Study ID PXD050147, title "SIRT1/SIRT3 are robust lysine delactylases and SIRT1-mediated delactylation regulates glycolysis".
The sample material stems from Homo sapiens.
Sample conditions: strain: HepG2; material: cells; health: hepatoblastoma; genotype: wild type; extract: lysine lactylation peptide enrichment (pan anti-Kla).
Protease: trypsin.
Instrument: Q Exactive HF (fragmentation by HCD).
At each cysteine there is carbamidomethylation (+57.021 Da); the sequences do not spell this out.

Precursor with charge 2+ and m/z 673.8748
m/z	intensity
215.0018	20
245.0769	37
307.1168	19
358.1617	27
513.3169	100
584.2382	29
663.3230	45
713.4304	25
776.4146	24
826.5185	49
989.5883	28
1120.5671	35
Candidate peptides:
#1 EDLYLK(+72.02)PIQR | 75%
Observed mass: 1345.735 Da
Matched peaks: 245.08 b2, 358.16 b3, 513.32 y4, 713.43 y5, 826.52 y6, 989.59 y7